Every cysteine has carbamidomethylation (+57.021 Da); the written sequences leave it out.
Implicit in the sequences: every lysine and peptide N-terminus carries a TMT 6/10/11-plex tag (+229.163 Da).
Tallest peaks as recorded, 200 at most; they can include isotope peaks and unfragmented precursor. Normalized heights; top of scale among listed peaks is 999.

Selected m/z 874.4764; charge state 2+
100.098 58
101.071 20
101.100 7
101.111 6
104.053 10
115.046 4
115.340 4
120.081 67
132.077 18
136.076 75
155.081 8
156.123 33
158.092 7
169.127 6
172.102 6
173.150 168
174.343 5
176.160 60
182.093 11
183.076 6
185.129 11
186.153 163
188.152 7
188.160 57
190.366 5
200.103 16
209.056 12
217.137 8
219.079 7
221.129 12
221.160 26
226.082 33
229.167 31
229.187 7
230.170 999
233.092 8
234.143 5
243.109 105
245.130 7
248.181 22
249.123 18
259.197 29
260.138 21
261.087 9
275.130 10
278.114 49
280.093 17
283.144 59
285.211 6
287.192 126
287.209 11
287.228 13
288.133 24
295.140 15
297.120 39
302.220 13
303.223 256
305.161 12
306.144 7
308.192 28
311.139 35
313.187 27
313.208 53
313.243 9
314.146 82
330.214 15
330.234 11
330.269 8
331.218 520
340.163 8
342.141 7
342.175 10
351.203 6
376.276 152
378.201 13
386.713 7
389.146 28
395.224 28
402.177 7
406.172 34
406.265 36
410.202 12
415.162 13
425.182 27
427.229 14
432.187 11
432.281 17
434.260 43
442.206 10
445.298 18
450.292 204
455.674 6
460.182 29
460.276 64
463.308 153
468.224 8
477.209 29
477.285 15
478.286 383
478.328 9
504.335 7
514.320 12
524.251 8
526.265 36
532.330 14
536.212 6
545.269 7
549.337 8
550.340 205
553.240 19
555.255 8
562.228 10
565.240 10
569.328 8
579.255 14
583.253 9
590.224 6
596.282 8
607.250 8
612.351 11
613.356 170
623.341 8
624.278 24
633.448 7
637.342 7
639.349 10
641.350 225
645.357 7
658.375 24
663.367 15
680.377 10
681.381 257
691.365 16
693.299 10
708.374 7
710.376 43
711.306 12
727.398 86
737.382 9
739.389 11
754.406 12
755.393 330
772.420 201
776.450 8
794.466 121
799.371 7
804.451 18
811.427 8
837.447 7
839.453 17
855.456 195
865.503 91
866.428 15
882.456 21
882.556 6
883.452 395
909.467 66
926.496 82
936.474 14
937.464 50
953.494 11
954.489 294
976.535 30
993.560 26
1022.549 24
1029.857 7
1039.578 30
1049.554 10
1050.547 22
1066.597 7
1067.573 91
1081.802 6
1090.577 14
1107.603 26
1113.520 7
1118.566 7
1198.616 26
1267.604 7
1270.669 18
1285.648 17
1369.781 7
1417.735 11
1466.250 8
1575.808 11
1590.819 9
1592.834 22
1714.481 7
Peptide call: TFYNQAIMSSK
Estimated probability: 0.99
Other possibilities: none close
Modified residues: only the fixed ones | Chemical formula: C73[13C]8H128N16[15N]2O22S | Precursor error: +0.1 ppm | Explained intensity: 72% | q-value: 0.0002 | Protein match: Methylcrotonoyl-CoA carboxylase beta chain, mitochondrial (MCCC2, Q9HCC0) | Species: Homo sapiens | Precursor neutral mass: 1746.938 Da | Residues whose order the peaks leave open: none
Peak annotations:
m/z 101.071: imm Q
m/z 104.053: imm M
m/z 120.081: imm F
m/z 136.076: imm Y
m/z 185.129: internal-AI
m/z 200.103: internal-QA
m/z 217.137: internal-IM-CO
m/z 219.079: internal-MS
m/z 230.170: whole tag
m/z 243.109: internal-NQ
m/z 245.130: internal-IM
m/z 278.114: internal-YN
m/z 283.144: internal-FY-CO
m/z 303.223: a(1)
m/z 311.139: internal-FY
m/z 313.187: internal-QAI
m/z 314.146: internal-NQA
m/z 331.218: b(1)
m/z 376.276: y(1)
m/z 406.172: internal-YNQ
m/z 425.182: internal-FYN
m/z 427.229: internal-NQAI
m/z 445.298: y(2)-H2O
m/z 450.292: a(2)
m/z 460.276: b(2)-H2O
m/z 463.308: y(2)
m/z 477.209: internal-YNQA
m/z 478.286: b(2)
m/z 532.330: y(3)-H2O
m/z 550.340: y(3)
m/z 553.240: internal-FYNQ
m/z 613.356: a(3)
m/z 623.341: b(3)-H2O
m/z 641.350: b(3)
m/z 663.367: y(4)-H2O
m/z 681.381: y(4)
m/z 727.398: a(4)
m/z 737.382: b(4)-H2O
m/z 755.393: b(4)
m/z 776.450: y(5)-H2O
m/z 794.466: y(5)
m/z 855.456: a(5)
m/z 865.503: y(6)
m/z 866.428: b(5)-NH3
m/z 883.452: b(5)
m/z 926.496: a(6)
m/z 936.474: b(6)-H2O
m/z 937.464: b(6)-NH3
m/z 954.489: b(6)
m/z 976.535: y(7)-NH3
m/z 993.560: y(7)
m/z 1039.578: a(7)
m/z 1049.554: b(7)-H2O
m/z 1050.547: b(7)-NH3
m/z 1067.573: b(7)
m/z 1090.577: y(8)-NH3
m/z 1107.603: y(8)
m/z 1198.616: b(8)
m/z 1270.669: y(9)
m/z 1285.648: b(9)
m/z 1417.735: y(10)

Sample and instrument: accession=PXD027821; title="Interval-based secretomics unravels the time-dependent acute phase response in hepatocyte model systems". Organism(s): Homo sapiens. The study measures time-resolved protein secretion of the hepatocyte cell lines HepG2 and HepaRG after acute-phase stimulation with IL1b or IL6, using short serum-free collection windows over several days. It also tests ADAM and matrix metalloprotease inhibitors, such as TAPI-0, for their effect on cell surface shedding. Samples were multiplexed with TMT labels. The sample: material: secretome (cell culture supernatant). The digesting enzyme was trypsin. The mass spectrometer used for acquisition was Q Exactive.